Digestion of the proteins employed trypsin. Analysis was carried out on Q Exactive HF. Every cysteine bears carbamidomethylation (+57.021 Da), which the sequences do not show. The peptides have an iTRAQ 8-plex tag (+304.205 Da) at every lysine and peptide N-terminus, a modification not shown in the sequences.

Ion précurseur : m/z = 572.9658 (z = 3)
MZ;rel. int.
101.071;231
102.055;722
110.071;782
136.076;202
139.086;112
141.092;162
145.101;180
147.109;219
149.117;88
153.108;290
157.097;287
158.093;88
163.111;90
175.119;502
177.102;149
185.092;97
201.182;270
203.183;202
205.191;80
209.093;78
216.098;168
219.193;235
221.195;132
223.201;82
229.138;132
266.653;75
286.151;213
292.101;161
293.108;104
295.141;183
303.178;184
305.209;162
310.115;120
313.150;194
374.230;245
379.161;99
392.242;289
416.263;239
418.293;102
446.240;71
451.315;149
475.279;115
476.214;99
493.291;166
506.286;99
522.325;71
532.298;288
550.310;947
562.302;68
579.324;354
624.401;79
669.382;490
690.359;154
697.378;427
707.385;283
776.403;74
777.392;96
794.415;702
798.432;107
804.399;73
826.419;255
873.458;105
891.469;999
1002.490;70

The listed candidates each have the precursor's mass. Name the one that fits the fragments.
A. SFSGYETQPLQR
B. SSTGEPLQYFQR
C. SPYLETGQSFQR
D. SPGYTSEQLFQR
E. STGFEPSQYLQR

E, that is, STGFEPSQYLQR. Tally of matched b and y ions: 4 for A, 3 for B, 3 for C, 3 for D and 13 for E.

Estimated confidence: 0.99
Matched peaks:
101.071,imm(Q)
102.055,imm(E)
136.076,imm(Y)
157.097,PS-28 internal
158.093,y1-17
175.119,y1
185.092,PS internal
216.098,SQ internal
286.151,y2-17
295.141,PSQ-18 internal
303.178,y2
313.150,PSQ internal
379.161,SQY internal
392.242,b1
416.263,y3
446.240,y7^2
475.279,b2-18
476.214,PSQY internal
493.291,b2
522.325,a3
532.298,b3-18
550.310,b3
562.302,y4-17
579.324,y4
669.382,a4
690.359,y5-17
697.378,b4
707.385,y5
776.403,y6-18
777.392,y6-17
794.415,y6
798.432,a5
826.419,b5
873.458,y7-18
891.469,y7
1002.490,y8-18